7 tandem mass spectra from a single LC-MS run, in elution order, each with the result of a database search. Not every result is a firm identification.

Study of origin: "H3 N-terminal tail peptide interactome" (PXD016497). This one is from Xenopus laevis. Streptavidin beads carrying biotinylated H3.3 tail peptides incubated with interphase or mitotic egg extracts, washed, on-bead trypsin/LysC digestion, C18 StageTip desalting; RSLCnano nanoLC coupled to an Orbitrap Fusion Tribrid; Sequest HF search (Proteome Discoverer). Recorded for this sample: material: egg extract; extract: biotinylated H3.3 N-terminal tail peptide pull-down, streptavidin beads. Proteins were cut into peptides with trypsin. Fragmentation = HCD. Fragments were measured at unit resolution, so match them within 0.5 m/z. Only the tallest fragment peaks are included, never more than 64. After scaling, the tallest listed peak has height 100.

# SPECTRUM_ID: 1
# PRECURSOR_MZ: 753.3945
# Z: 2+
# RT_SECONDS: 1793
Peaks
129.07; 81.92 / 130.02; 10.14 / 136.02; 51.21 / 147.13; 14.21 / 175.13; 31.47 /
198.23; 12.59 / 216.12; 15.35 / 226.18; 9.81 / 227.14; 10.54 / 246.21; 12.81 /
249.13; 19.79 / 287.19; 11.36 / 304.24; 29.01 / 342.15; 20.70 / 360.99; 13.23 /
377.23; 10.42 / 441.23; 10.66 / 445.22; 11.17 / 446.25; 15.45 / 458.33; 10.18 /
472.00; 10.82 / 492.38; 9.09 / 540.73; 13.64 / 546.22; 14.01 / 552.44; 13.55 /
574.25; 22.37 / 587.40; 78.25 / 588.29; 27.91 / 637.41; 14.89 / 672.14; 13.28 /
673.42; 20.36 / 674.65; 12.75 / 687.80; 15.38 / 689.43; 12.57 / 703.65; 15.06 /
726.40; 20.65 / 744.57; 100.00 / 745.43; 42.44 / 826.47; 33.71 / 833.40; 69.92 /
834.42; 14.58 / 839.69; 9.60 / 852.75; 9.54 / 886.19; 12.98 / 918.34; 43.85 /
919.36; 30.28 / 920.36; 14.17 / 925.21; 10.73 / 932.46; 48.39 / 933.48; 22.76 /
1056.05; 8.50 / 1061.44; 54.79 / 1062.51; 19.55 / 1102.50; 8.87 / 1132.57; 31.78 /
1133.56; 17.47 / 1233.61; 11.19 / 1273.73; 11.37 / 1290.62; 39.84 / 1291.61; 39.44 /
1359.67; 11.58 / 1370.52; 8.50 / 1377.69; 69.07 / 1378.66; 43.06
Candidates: {"KSGTAEVSSILEER": "very strong"}
Identified fragments:
m/z 175.13: y1
m/z 198.23: b2-H2O
m/z 216.12: b2
m/z 287.19: y2-NH3
m/z 304.24: y2
m/z 445.22: b5
m/z 546.22: y4
m/z 574.25: b6
m/z 673.42: b7
m/z 689.43: y13++
m/z 744.57: p-H2O++
m/z 833.40: y7
m/z 834.42: y7 isotope
m/z 932.46: y8
m/z 933.48: y8 isotope
m/z 1061.44: y9
m/z 1062.51: y9 isotope
m/z 1132.57: y10
m/z 1133.56: y10 isotope
m/z 1233.61: y11
m/z 1290.62: y12
m/z 1291.61: y12 isotope
m/z 1359.67: y13-H2O
m/z 1377.69: y13
m/z 1378.66: y13 isotope

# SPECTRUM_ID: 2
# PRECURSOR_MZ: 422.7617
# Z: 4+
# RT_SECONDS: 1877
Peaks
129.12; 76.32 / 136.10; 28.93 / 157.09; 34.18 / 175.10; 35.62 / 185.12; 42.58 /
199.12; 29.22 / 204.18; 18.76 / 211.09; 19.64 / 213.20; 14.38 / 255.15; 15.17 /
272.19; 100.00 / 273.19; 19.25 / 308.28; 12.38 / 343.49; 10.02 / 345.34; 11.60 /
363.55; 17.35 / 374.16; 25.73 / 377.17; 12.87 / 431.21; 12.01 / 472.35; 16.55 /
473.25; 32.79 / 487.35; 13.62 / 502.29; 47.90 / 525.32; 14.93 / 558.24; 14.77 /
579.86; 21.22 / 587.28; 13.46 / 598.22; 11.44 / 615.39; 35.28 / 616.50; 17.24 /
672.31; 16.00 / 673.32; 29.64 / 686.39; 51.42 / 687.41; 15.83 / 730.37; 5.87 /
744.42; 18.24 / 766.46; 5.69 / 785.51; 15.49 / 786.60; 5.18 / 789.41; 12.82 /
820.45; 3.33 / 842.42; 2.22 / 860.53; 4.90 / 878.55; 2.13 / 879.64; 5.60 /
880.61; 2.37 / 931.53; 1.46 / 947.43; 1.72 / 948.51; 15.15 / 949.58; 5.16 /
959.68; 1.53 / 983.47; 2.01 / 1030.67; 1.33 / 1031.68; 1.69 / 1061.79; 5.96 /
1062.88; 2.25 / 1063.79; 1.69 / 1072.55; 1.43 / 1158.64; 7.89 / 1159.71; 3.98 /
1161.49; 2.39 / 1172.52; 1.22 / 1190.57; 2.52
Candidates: {"IVSTKPLYVALAQRK via the M+1 peak": "very strong"}
Identified fragments:
m/z 129.12: y1-H2O
m/z 136.10: Y immonium
m/z 185.12: a2
m/z 213.20: b2
m/z 272.19: a3
m/z 308.28: y5++
m/z 431.21: y3
m/z 502.29: y4
m/z 525.32: y14+++
m/z 579.86: y10++
m/z 615.39: y5
m/z 616.50: y5 isotope
m/z 686.39: y6
m/z 687.41: y6 isotope
m/z 785.51: y7
m/z 786.60: y7 isotope
m/z 948.51: y8
m/z 949.58: y8 isotope
m/z 983.47: b9-H2O
m/z 1061.79: y9
m/z 1062.88: y9 isotope
m/z 1072.55: b10
m/z 1158.64: y10
m/z 1159.71: y10 isotope

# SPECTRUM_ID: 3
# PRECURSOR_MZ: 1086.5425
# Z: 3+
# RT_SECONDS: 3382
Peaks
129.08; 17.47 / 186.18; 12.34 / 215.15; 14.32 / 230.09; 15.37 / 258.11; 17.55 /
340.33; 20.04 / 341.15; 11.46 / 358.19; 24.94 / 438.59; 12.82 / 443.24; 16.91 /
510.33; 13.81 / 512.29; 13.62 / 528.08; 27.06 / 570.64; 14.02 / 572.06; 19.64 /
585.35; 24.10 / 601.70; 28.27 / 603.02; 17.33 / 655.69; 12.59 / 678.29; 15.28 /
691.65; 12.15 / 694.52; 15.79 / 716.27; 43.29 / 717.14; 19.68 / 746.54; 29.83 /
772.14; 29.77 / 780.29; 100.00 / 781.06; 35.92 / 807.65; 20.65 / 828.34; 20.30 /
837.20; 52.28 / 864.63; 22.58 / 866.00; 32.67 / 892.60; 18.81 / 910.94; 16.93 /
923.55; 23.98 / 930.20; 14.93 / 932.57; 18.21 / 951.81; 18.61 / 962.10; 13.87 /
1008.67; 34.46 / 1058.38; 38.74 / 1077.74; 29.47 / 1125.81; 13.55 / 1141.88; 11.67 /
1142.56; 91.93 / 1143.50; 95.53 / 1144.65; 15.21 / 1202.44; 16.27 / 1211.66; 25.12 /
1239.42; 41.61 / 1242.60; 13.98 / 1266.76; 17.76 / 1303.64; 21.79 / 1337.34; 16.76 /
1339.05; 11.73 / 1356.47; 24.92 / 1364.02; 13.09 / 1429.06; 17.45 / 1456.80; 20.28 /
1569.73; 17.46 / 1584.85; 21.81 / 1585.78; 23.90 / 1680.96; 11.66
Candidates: {"HTHVQDGEAGGITQQ[Deamidated]IGATNVPLDAIQEQTK": "weak", "HTHVQDGEAGGITQQIGATNVPLDAIQEQTK via the M+1 peak": "very weak", "HTHVQDGEAGGITQ[Deamidated]QIGATNVPLDAIQEQTK": "very weak"}
Identified fragments for the leading candidate:
m/z 129.08: y1-H2O
m/z 230.09: y2-H2O
m/z 358.19: b3-H2O or y3-H2O
m/z 585.35: b5-H2O
m/z 601.70: b18+++ or b12++
m/z 716.27: b14++
m/z 746.54: y6
m/z 772.14: b15-H2O++
m/z 837.20: b16++
m/z 866.00: b17++
m/z 892.60: b18-H2O++
m/z 932.57: y8
m/z 951.81: b19++
m/z 1008.67: b20++
m/z 1058.38: b21++
m/z 1142.56: y10
m/z 1202.44: b12
m/z 1242.60: y24++
m/z 1303.64: b13
m/z 1456.80: y13
m/z 1584.85: y15
m/z 1585.78: y15 isotope

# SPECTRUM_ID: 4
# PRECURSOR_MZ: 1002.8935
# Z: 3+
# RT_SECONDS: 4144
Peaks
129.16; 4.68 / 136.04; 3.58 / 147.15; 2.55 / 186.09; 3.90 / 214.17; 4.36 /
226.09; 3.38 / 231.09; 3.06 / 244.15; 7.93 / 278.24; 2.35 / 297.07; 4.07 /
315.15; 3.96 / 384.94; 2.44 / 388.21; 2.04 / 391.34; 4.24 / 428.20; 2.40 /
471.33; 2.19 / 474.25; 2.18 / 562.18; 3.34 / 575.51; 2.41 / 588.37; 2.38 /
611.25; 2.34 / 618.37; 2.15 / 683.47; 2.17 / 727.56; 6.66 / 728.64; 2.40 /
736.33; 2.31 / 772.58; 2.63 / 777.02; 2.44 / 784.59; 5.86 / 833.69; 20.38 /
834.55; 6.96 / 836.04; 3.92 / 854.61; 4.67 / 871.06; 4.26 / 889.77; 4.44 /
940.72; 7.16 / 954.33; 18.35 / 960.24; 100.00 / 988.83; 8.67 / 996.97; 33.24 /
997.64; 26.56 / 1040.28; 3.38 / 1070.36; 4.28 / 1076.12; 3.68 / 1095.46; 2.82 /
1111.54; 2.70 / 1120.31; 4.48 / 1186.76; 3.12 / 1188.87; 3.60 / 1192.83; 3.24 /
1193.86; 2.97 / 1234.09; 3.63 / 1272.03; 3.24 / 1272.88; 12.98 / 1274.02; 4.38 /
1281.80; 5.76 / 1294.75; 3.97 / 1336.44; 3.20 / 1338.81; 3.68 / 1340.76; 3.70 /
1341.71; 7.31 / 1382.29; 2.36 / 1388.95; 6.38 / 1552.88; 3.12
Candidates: {"NVTMPAVFRAPIRPDIVNFVHTNLRK via the M+1 peak": "strong"}
Identified fragments:
m/z 129.16: y1-H2O
m/z 147.15: y1
m/z 186.09: a2
m/z 214.17: b2
m/z 297.07: b3-H2O
m/z 315.15: b3
m/z 428.20: b4-H2O
m/z 727.56: b13++
m/z 777.02: y13++
m/z 833.69: b15++
m/z 954.33: b25+++
m/z 960.24: y16++
m/z 997.64: y8-NH3
m/z 1340.76: y11
m/z 1552.88: y13

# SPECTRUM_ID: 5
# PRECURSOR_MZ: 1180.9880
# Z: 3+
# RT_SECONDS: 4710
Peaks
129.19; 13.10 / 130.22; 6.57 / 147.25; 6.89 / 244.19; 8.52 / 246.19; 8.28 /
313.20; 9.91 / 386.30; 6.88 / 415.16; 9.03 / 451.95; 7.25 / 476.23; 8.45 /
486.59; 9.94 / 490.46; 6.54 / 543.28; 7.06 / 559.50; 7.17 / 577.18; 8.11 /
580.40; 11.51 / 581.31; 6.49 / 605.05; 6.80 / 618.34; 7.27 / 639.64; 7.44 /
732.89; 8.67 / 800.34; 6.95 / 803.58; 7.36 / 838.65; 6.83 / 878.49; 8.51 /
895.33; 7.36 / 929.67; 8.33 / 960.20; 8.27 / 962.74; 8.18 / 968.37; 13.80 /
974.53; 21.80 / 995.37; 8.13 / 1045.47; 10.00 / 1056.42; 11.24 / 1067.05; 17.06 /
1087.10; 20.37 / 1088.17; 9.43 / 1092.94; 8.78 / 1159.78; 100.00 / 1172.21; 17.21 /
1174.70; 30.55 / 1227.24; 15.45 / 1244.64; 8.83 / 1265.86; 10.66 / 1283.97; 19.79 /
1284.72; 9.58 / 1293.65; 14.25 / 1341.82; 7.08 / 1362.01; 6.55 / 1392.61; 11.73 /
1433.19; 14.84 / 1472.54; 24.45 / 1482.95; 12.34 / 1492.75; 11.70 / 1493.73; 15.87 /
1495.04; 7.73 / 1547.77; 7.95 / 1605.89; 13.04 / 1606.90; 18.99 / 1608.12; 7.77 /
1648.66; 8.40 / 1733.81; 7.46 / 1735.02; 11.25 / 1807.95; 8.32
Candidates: {"IGGIGTVPVGRVETGVLKPGM[Oxidation]IVTFAPSNVTTEVK via the M+1 peak": "weak"}
Identified fragments:
m/z 147.25: y1
m/z 246.19: y2
m/z 313.20: a4
m/z 476.23: y4
m/z 577.18: y5
m/z 618.34: b13++
m/z 803.58: b17++
m/z 968.37: y18++
m/z 974.53: y9
m/z 1045.47: y10
m/z 1283.97: b26++
m/z 1293.65: y12
m/z 1392.61: y13
m/z 1433.19: b29++
m/z 1492.75: b16
m/z 1605.89: b17

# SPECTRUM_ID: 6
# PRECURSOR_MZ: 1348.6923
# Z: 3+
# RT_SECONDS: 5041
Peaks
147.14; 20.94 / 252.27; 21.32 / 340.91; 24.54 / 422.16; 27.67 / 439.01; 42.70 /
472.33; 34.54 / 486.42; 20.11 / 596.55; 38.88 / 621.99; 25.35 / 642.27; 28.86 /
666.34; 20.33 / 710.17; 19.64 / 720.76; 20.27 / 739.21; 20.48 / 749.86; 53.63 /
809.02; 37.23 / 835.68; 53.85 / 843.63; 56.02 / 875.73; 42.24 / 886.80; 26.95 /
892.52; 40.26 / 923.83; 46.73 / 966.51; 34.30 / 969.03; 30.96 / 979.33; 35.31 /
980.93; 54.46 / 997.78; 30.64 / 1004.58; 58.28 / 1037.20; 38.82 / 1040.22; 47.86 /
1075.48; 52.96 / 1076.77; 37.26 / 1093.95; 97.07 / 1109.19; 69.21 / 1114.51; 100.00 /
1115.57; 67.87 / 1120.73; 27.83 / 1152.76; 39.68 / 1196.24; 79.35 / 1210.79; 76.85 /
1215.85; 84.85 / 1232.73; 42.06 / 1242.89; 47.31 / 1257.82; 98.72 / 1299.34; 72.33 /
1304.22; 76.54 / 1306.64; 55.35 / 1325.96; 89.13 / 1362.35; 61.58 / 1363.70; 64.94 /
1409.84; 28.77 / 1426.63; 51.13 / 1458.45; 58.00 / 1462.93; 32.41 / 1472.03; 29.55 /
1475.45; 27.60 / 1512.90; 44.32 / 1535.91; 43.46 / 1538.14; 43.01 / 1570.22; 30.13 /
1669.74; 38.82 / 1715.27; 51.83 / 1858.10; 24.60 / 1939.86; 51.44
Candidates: {"HGIRNSLLLAPMPTASTAQILGNNESIEPYTSNIYTR via the M+1 peak": "weak", "HGIRN[Deamidated]SLLLAPMPTASTAQILGNNESIEPYTSNIYTR": "very weak"}
Identified fragments for the leading candidate:
m/z 422.16: y3-NH3
m/z 439.01: y3
m/z 666.34: y5
m/z 980.93: b19++
m/z 1004.58: b9
m/z 1037.20: b20++
m/z 1075.48: b10
m/z 1093.95: b21++
m/z 1114.51: y9
m/z 1115.57: y9 isotope
m/z 1120.73: b32-H2O+++
m/z 1858.10: y16

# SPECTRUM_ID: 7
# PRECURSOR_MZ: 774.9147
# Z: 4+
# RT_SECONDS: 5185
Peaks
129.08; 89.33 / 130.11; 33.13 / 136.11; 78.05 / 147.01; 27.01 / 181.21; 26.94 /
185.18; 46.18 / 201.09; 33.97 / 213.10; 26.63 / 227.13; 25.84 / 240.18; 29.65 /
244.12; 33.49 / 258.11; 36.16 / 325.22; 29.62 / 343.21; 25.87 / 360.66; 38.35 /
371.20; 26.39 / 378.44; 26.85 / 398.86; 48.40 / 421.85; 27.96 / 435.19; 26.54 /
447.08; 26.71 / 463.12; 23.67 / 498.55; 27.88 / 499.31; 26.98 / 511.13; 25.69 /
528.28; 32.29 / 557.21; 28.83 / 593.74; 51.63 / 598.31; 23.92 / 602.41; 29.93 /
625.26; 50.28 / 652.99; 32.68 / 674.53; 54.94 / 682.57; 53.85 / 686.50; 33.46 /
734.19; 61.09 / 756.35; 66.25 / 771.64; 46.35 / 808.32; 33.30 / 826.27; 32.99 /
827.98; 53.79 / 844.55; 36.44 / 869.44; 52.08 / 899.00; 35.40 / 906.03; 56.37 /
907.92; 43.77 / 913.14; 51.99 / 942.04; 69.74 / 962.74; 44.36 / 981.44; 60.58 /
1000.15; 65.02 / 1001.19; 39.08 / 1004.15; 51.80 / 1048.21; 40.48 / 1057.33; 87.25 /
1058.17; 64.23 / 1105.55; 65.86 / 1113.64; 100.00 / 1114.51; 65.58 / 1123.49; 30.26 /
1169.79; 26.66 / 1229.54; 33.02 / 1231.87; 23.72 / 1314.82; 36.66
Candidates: {"DGKPLNMILDDGGDLTNLVHSKYPQLLK via the M+2 peak": "strong", "DGKPLNMILDDGGDLTN[Deamidated]LVHSKYPQLLK via the M+1 peak": "very weak"}
Identified fragments for the leading candidate:
m/z 129.08: y1-H2O
m/z 136.11: Y immonium
m/z 147.01: y1
m/z 435.19: b8++
m/z 511.13: b5
m/z 557.21: y9++
m/z 598.31: y5
m/z 625.26: b6
m/z 756.35: b7
m/z 827.98: y14++
m/z 869.44: b8
m/z 942.04: y17++ or b18++
m/z 1057.33: y19++
m/z 1113.64: y9
m/z 1114.51: y9 isotope